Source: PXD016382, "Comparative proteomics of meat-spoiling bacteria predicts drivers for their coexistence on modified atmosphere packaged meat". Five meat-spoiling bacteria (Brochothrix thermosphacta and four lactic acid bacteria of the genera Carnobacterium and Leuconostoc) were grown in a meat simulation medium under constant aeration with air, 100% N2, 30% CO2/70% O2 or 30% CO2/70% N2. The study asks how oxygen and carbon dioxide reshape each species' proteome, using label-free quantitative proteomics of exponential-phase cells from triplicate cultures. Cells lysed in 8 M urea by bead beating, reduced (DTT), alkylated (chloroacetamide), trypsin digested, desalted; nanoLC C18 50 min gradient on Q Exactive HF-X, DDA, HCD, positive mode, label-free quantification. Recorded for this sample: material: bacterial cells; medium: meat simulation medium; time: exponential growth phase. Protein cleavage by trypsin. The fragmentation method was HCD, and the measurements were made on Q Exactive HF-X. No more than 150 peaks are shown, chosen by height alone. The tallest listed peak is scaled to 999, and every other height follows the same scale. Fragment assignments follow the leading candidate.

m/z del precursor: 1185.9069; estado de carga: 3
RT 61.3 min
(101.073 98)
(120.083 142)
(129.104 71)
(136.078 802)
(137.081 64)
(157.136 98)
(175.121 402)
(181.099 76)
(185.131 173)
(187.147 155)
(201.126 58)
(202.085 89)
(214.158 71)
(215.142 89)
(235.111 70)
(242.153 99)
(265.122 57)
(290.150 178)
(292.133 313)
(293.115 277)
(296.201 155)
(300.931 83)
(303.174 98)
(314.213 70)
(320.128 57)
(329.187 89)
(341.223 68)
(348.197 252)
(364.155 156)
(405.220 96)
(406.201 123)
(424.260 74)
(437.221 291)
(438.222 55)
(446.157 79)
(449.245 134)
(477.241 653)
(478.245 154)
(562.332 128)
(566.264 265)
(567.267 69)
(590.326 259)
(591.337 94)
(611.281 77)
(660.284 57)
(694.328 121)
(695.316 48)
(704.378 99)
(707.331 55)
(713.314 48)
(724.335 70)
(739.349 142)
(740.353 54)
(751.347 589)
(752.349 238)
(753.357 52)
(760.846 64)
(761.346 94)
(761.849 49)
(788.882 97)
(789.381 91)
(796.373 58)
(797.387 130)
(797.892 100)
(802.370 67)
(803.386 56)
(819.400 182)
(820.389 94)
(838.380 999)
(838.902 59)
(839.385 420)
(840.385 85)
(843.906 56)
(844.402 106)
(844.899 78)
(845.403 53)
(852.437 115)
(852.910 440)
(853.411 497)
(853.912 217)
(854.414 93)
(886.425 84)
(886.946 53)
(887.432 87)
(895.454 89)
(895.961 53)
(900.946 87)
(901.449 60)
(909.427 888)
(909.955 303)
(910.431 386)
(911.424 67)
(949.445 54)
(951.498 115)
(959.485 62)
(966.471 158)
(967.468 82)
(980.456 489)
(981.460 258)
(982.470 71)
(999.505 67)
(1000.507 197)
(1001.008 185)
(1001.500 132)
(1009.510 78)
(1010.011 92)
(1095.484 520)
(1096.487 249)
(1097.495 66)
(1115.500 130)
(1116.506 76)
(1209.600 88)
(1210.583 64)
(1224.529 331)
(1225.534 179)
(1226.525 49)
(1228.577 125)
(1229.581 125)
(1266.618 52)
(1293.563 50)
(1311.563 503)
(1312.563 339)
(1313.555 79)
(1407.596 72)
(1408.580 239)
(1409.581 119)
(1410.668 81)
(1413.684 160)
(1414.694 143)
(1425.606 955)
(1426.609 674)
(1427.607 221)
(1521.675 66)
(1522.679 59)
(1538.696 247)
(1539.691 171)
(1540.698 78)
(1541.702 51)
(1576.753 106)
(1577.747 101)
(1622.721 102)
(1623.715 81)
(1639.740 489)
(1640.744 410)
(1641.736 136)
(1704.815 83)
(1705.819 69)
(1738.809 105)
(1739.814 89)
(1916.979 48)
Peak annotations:
175.121,y1
290.150,y2
437.221,y3
566.264,y4
694.328,y5
751.347,y6
838.380,y7
980.456,y9
1095.484,y10
1224.529,y11
1311.563,y12
1425.606,y13
1538.696,y14
1639.740,y15
1738.809,y16
185.131,b2
348.197,b3
477.241,b4
590.326,b5
819.400,b7
966.471,b8
1209.600,b10
1266.618,b11
1413.684,b12
1576.753,b13
788.882,b13^2+
1704.815,b14
852.910,b14^2+
1916.979,b16
1009.510,b17^2+
1407.596,y13-18
1408.580,y13-17
1521.675,y14-17
760.846,y14-18^2+
1622.721,y15-17
802.370,b7-17
949.445,b8-17
843.906,b14-18^2+
844.402,b14-17^2+
900.946,b15-17^2+
1000.507,b17-18^2+
157.136,a2
449.245,a4
562.332,a5
187.147,int TI-28
201.126,int VT
202.085,int NS
214.158,int QL-28
215.142,int TI
235.111,int AY
242.153,int QL
265.122,int YE-28
292.133,int YQ
293.115,int YE
296.201,int LVT-18
314.213,int LVT
320.128,int DGF
329.187,int TIN
341.223,int QLV
364.155,int AYE
405.220,int YQL
406.201,int YEI
446.157,int NSED
101.073,imm(Q)
120.083,imm(F)
136.078,imm(Y)
137.081,imm(Y) 13C
438.222,y3 13C
478.245,b4 13C
567.267,y4 13C
752.349,y6 13C
753.357,y6 13C2
761.346,y14-18^2+ 13C
761.849,y14-18^2+ 13C2
789.381,b13^2+ 13C
839.385,y7 13C
840.385,y7 13C2
844.899,b14-17^2+ 13C
845.403,b14-17^2+ 13C2
853.411,b14^2+ 13C
853.912,b14^2+ 13C2
854.414,b14^2+ 13C3
901.449,b15-17^2+ 13C
967.468,b8 13C
981.460,y9 13C
982.470,y9 13C2
1001.008,b17-18^2+ 13C
1001.500,b17-18^2+ 13C2
1010.011,b17^2+ 13C
1096.487,y10 13C
1097.495,y10 13C2
1225.534,y11 13C
1312.563,y12 13C
1313.555,y12 13C2
1409.581,y13-17 13C
1414.694,b12 13C
1426.609,y13 13C
1427.607,y13 13C2
1522.679,y14-17 13C
1539.691,y14 13C
1540.698,y14 13C2
1541.702,y14 13C3
1577.747,b13 13C
1623.715,y15-17 13C
1640.744,y15 13C
1641.736,y15 13C2
1705.819,b14 13C
1739.814,y16 13C
Best hit: LAYEINDFKDGFYQLVTINSEDAASGQEFDR (prob. 0.99)
PTMs: none; Formula: C158H231N39O55; Mass error: +14.4 ppm; Bonds covered: 26 of 30; Observed mass: 3554.699 Da